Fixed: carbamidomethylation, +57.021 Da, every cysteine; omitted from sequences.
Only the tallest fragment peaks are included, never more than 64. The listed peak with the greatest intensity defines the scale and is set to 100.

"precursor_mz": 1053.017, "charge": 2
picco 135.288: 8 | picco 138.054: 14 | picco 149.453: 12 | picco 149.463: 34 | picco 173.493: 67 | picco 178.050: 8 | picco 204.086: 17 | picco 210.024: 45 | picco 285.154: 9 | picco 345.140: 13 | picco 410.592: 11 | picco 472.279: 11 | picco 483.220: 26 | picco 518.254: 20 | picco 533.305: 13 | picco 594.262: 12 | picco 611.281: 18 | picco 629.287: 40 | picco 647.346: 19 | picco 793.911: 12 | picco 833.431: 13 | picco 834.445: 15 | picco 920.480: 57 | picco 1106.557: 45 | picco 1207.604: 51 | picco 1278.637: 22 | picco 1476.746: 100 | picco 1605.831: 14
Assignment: AGVGSEQPTATWSSVNSSALR
Chance of being right: 90%
Chemical formula: C88H141N27O33 | Calculated mass: 2104.0185 Da | Backbone bonds with an ion: 8 of 20 | Organism: Mus musculus | Precursor neutral mass: 2104.019 Da | Order not shown by the fragments: A1-G4, S5-Q7, P8-T9, S13-V15, S17-R21
Matched peaks:
| m/z | ion |
|---|---|
| 533.31 | y5 |
| 647.35 | y6 |
| 920.48 | y9 |
| 1106.56 | y10 |
| 1207.60 | y11 |
| 1278.64 | y12 |
| 1476.75 | y14 |
| 285.15 | b4 |
| 629.29 | b7 |
| 793.91 | y15-H2O 2+ |
| 483.22 | b6-H2O |
| 611.28 | b7-H2O |
| 345.14 | internal-SEQ |

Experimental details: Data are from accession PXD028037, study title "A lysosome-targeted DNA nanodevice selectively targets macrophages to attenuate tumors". organism=Mus musculus. The study asks why tumor-associated macrophages cross-present antigens poorly, linking this to hyperactive lysosomal cysteine protease activity, and tests a lysosome-targeted DNA nanodevice (E64-DNA) that inhibits these proteases in mouse tumor models. Proteomics compared whole-cell lysates of M1 and M2 bone marrow-derived macrophages and sorted M1-like and M2-like tumor-associated macrophages. The digesting enzyme was trypsin. These are HCD spectra acquired on Orbitrap Fusion Lumos.